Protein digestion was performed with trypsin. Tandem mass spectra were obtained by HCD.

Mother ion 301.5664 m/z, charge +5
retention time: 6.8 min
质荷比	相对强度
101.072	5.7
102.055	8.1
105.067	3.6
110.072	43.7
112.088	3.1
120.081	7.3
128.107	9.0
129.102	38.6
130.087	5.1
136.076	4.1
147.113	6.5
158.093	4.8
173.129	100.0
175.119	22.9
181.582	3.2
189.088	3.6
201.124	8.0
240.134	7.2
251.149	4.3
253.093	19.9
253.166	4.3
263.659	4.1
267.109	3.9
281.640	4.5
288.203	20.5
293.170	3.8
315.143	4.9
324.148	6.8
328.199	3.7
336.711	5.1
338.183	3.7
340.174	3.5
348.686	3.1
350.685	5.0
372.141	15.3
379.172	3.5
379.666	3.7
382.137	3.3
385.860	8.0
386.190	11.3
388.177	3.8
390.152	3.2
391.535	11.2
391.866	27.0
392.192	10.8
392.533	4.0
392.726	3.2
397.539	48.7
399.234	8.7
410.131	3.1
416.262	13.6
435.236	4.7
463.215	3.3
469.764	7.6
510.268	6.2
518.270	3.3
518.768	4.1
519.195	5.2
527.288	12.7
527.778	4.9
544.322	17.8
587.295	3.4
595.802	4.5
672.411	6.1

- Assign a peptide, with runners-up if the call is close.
  ISIHDHEKQQLR (almost certain)

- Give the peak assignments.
  immonium Q = 101.072 | immonium E = 102.055 | immonium H = 110.072 | immonium R-17 = 112.088 | y_1-17 = 158.093 | a_2 = 173.129 | y_1 = 175.119 | b_2 = 201.124 | internal IH = 251.149 | internal HD = 253.093 | internal HE = 267.109 | y_2 = 288.203 | y_5-17(2+) = 328.199 | y_5(2+) = 336.711 | internal SIH = 338.183 | internal DHE = 382.137 | internal HDH = 390.152 | y_9(3+) = 397.539 | y_3-17 = 399.234 | y_3 = 416.262 | y_10(3+) = 435.236 | y_7(2+) = 469.764 | y_8-18(2+) = 518.270 | y_8-17(2+) = 518.768 | internal HDHE = 519.195 | y_4-17 = 527.288 | y_4 = 544.322 | y_9-17(2+) = 587.295 | y_9(2+) = 595.802 | y_5 = 672.411

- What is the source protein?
  Golgi-associated RAB2 interactor protein 3 (GARIN3, Q8TC56), residues 130 to 141.

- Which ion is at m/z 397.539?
  You are looking at y_9(3+) at m/z 397.539, which corresponds to the last 9 residues (HDHEKQQLR), charge 3+.

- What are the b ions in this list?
  b2.

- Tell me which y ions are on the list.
  y1, y2, y3, y4, y5, y7, y9 and y10.